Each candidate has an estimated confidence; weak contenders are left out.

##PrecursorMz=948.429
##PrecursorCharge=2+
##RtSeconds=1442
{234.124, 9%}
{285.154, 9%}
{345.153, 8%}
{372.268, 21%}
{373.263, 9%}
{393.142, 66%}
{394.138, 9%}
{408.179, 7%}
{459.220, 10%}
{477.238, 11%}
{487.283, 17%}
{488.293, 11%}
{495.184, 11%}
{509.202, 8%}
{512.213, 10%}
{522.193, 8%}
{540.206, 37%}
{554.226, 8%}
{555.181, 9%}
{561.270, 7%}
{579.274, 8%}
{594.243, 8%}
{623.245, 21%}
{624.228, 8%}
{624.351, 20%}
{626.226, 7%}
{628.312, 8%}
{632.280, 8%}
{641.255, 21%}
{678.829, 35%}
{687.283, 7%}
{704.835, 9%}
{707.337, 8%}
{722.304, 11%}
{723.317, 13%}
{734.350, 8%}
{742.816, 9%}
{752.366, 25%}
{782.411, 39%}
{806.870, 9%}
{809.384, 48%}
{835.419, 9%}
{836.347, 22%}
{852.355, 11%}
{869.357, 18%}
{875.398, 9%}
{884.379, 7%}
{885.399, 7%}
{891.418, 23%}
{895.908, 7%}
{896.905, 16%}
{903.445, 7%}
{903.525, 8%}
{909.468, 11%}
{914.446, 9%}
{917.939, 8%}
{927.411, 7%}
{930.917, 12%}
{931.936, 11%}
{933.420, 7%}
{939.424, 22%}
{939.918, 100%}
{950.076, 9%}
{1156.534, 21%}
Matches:
#1 DYNFTVENMSAHDKPK | 0.98
Modifications: none; Explained intensity: 55%; Neutral mass: 1894.843 Da; Residues whose order the peaks leave open: D1-Y2, N8-M9, S10-A11, D13-K16
Peak identities: b3 at 393.142, y4 at 487.283, a4 at 512.213, b4-18 at 522.193, b4 at 540.206, b5-18 at 623.245, b5-17 at 624.228, y5 at 624.351, y11^2 at 628.312, b5 at 641.255, y12^2 at 678.829, b6-18 at 722.304, y13^2 at 752.366, y7 at 782.411, y14^2 at 809.384, b7 at 869.357, p-18^2 at 939.424, p-17^2 at 939.918, y10 at 1156.534

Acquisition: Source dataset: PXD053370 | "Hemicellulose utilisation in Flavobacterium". This one is from Flavobacterium sp. F52. Conditions of this sample: strain: DSM2064 (UW101); material: whole cells; medium: minimal A medium with glucose. The proteins had been digested by trypsin. The spectra were recorded on Orbitrap Fusion.